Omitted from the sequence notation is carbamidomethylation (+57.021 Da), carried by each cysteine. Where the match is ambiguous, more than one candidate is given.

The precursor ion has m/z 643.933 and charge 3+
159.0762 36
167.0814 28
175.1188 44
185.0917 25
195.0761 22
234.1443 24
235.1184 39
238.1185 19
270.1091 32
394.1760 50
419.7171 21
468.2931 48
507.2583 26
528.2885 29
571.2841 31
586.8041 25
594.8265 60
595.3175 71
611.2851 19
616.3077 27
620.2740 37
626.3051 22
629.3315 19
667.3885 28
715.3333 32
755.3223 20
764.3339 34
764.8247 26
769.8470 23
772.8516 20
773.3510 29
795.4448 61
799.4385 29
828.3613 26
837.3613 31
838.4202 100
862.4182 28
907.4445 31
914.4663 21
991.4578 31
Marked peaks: y2 +SK 234.1443; y3 +C 394.1760; y4 +L 507.2583; y7 +PPH 838.4202; y7++ 419.7171; y10++ +PHS(+79.97) 620.2740; y14++ 764.3339; b2 +GT 159.0762; y5-H2O 626.3051; y8-H3PO4 907.4445; y10-H3PO4++ 571.2841; y14-H3PO4++ 715.3333; y14-H2O++ 755.3223; y15-H3PO4++ 772.8516; y16-H3PO4++ 837.3613; b3-H2O 270.1091; internal SP-H2O 167.0814; internal SP 185.0917; internal PH 235.1184; y15-H3PO4++ 13C 773.3510
First choice: GTEDGSGSPHS(+79.97)PPHLCSK (almost certain, 99%)
Modified residues: phosphorylation on S11; Calculated monoisotopic mass: 1928.7724 Da; Intensity explained: 50%; Bond coverage: 7 of 17; Species: Mus musculus; Order not fixed by the main ion series: G1-T2, E3-D4, G5-S8, P9-S11, P12-H14, S17-K18

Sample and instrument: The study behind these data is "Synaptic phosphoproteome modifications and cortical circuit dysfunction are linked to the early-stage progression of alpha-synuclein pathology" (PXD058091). In terms of species, the sample is from Mus musculus. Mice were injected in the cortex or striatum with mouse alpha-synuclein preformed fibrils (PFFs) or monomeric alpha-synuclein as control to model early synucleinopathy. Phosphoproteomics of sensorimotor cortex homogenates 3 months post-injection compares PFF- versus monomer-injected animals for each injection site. Sample conditions: strain: C57; material: sensorimotor cortex homogenate; treatment: monomeric alpha-synuclein (control); time: 3 months post-injection; extract: phosphopeptide enrichment (PolyMAC). The sample was digested using trypsin. The instrument was Orbitrap Fusion Lumos, and the fragmentation method was HCD.